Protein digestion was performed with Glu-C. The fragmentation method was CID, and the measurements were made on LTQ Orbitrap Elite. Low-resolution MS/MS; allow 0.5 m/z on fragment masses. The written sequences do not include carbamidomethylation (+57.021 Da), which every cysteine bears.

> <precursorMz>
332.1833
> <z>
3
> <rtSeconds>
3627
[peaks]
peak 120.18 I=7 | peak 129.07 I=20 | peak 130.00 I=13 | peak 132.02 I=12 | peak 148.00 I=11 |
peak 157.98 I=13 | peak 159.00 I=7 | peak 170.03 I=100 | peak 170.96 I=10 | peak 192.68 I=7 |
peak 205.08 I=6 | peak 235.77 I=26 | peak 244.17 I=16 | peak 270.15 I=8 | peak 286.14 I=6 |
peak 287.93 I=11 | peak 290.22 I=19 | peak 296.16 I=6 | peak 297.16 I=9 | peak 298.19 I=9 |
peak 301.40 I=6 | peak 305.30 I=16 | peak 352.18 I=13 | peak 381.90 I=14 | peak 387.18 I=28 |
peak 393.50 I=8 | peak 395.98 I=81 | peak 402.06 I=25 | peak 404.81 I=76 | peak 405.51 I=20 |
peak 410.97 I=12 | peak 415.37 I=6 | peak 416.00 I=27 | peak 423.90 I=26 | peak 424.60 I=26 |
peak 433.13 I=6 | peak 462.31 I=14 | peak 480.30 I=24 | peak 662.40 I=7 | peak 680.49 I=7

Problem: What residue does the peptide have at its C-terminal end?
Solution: Glutamate, symbol E.

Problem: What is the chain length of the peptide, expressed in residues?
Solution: Its length is 8 residues.

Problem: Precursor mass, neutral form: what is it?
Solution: 993.528 Da = 3 × (m/z − 1.00728).

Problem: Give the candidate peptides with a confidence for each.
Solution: WKSLKFGE
Certainty: near certain
Competing matches: none close

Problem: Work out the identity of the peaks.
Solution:
ion	m/z
b6^2	395.98
y7^2	404.81
b7^2	424.60
b3	402.06
y4	480.30
y3	352.18
y1	148.00
y5^2 or b2-H2O	297.16
y6	680.49
Imm-F	120.18
y6-H2O	662.40
b7-H2O^2	415.37
y2	205.08

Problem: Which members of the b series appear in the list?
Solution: b3, b6 and b7.

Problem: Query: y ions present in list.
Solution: y1, y2, y3, y4, y6 and y7.